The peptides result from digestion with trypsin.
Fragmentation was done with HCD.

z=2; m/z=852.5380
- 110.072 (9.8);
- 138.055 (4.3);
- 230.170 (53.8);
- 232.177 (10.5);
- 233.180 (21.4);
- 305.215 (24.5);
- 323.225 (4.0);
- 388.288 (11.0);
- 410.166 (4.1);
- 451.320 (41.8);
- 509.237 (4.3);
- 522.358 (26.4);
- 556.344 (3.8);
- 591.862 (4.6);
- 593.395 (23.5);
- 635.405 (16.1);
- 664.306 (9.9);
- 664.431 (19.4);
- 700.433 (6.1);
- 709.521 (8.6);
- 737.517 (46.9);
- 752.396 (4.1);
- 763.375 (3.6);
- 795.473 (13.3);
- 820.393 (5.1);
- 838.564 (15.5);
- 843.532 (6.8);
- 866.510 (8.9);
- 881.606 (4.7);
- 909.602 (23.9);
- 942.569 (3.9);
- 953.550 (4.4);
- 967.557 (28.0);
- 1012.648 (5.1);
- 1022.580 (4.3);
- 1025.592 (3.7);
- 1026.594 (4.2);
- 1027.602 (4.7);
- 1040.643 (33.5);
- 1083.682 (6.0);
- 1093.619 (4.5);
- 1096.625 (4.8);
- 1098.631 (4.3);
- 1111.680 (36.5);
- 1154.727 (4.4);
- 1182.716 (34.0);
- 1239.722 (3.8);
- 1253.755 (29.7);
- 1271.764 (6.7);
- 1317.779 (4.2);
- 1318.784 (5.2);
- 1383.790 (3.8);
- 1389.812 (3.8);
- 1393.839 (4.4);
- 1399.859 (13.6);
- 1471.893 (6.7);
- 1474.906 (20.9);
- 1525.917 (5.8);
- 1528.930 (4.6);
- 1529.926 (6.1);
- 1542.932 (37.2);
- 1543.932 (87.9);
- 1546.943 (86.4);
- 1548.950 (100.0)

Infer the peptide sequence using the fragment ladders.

Since the precursor at m/z 852.5380 has charge 2+, its neutral mass is 1703.061 Da.

y-ion ladder, read starting at the C-terminus, from H2O plus a proton (19.018):
y1 451.320: +432.302 = K(+304.21)
y2 522.358: +71.038 = A
y3 593.395: +71.037 = A
y4 664.431: +71.036 = A
y5 795.473: +131.042 = M
y6 866.510: +71.037 = A
y7 967.557: +101.047 = T
What remains between the final y ion and the whole peptide (MH+)? 736.51 = K(+304.21) with the terminal +304.21

b ions read from the N-terminal end; the starting point is a proton (1.007):
b1 737.517: +736.510 = K(+304.21) with the terminal +304.21
b2 838.564: +101.047 = T
b3 909.602: +71.038 = A
b4 1040.643: +131.041 = M
b5 1111.680: +71.037 = A
b6 1182.716: +71.036 = A
b7 1253.755: +71.039 = A
Final b -> MH+ less water: 432.30 = K(+304.21)

Peptide match (tmtpro)-K(tmtpro)TAMAAAK(tmtpro); calc. mass 1703.059 Da.

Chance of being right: 99%
Assignments: 305.215 -> cleaved tag | 451.320 -> y(1) | 522.358 -> y(2) | 556.344 -> b(5)²⁺ | 591.862 -> b(6)²⁺ | 593.395 -> y(3) | 664.431 -> y(4) | 709.521 -> a(1) | 737.517 -> b(1) | 795.473 -> y(5) | 838.564 -> b(2) | 843.532 -> p-H2O²⁺ | 866.510 -> y(6) | 881.606 -> a(3) | 909.602 -> b(3) | 967.557 -> y(7) | 1012.648 -> a(4) | 1040.643 -> b(4) | 1083.682 -> a(5) | 1111.680 -> b(5) | 1154.727 -> a(6) | 1182.716 -> b(6) | 1253.755 -> b(7)